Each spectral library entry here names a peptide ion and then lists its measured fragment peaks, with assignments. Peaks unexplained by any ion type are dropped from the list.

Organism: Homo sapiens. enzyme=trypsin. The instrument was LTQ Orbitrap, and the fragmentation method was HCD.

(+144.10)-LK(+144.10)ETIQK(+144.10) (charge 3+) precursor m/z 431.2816
145.11 50 <whole tag>
230.20 6 <a1>
258.19 6 <b1>
265.70 13 <b2^2>
291.21 74 <y1>
330.22 32 <b3^2>
371.74 39 <b4-18^2>
380.74 15 <b4^2>
401.26 30 <y2-18>
402.25 100 <y2-17>
419.27 18 <y2>
425.28 19 <p-18^3>
437.29 6 <b5^2>
501.32 6 <b6^2>
515.33 6 <y3-17>
517.83 24 <y6^2>
532.36 20 <y3>
633.41 15 <y4>
659.43 6 <b3>
742.47 8 <b4-18>
Match probability: 99%

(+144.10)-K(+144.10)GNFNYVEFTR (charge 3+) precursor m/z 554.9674
120.08 42 <Imm-F>
136.08 29 <Imm-Y>
175.12 10 <y1>
294.69 36 <b3^2>
368.23 13 <b4^2>
416.73 14 <b5-17^2>
423.23 30 <y3>
425.25 100 <b5^2>
552.28 45 <y4>
588.38 19 <b3>
651.35 34 <y5>
Match probability: 99%